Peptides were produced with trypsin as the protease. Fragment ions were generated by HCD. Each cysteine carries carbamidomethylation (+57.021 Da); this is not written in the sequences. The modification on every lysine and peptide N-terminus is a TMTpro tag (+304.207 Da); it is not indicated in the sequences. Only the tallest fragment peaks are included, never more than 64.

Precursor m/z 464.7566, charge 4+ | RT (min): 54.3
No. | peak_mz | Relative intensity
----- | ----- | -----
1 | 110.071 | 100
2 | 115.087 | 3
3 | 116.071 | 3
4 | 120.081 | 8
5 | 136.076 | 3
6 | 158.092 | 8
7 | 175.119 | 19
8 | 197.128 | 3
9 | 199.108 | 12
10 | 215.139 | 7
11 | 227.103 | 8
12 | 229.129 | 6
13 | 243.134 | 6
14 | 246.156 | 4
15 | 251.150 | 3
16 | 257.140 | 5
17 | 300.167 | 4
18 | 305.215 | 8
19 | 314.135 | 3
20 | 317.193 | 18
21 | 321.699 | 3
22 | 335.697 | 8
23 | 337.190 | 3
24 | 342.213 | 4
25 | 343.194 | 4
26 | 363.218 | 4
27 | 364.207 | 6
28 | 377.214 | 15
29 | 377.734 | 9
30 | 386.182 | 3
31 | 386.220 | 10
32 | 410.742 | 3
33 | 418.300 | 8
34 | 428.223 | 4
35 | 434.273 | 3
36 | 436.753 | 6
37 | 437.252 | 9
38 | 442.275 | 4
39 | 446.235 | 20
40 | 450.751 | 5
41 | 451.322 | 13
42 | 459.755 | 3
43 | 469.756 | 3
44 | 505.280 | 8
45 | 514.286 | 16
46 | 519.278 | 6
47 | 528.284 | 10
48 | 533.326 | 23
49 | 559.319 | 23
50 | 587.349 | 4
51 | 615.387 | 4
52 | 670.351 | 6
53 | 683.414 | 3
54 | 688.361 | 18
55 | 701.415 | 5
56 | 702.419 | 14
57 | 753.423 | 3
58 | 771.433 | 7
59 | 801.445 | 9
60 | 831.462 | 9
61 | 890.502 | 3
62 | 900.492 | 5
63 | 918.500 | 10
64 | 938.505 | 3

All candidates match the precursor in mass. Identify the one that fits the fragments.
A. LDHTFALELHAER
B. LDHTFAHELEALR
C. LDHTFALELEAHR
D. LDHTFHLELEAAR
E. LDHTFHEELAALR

D: LDHTFHLELEAAR.

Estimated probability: 99%
Peak assignments: 175.119 [y1] | 246.156 [y2] | 317.193 [y3] | 446.235 [y4] | 559.319 [y5] | 688.361 [y6] | 801.445 [y7] | 938.505 [y8] | 469.756 [y8^2] | 418.300 [b1] | 533.326 [b2] | 335.697 [b3^2] | 771.433 [b4] | 386.220 [b4^2] | 918.500 [b5] | 459.755 [b5^2] | 528.284 [b6^2] | 158.092 [y1-NH3] | 229.129 [y2-NH3] | 300.167 [y3-NH3] | 428.223 [y4-H2O] | 670.351 [y6-H2O] | 753.423 [b4-H2O] | 377.214 [b4-H2O^2] | 900.492 [b5-H2O] | 450.751 [b5-H2O^2] | 519.278 [b6-H2O^2] | 890.502 [a5] | 215.139 [internal-LE-CO] | 243.134 [internal-LE] | 251.150 [internal-HL] | 386.182 [internal-HTF] | 110.071 [H immonium] | 120.081 [F immonium] | 305.215 [intact tag]